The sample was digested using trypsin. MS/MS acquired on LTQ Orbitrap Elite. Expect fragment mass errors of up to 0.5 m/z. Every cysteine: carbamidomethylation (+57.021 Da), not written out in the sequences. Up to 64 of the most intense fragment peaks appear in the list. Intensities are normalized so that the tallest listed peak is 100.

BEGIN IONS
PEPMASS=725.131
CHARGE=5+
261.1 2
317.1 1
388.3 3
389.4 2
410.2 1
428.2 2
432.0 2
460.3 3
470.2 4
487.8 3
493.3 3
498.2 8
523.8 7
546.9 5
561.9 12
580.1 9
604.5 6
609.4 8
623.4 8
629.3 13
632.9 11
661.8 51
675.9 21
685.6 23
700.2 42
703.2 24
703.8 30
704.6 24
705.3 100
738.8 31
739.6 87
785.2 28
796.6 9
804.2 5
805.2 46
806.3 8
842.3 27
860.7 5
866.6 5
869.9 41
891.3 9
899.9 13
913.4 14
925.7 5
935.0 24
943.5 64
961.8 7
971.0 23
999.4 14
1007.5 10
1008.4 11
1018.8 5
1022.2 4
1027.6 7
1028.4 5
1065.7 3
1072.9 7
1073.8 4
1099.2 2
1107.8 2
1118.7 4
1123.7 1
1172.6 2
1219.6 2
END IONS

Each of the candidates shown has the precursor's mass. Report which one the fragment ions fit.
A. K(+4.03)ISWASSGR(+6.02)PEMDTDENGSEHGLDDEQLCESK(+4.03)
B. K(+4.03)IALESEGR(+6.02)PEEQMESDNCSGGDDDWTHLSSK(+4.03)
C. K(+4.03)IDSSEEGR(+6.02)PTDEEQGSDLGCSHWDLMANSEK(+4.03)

It's B: K(+4.03)IALESEGR(+6.02)PEEQMESDNCSGGDDDWTHLSSK(+4.03).

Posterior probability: 0.99
Peaks accounted for:
m/z 388.3: b7(2+)
m/z 432.0: y7(2+)
m/z 604.5: y10(2+)
m/z 629.3: b6-NH3 or y17(3+)
m/z 632.9: y11(2+)
m/z 661.8: y12(2+)
m/z 685.6: b18(3+)
m/z 738.8: b19(3+)
m/z 739.6: b13(2+)
m/z 785.2: y14(2+)
m/z 805.2: b14(2+)
m/z 842.3: y15(2+)
m/z 869.9: b15(2+)
m/z 899.9: y16(2+)
m/z 913.4: b16(2+)
m/z 1007.5: y18(2+)
m/z 1027.6: b18(2+)
m/z 1072.9: y19(2+)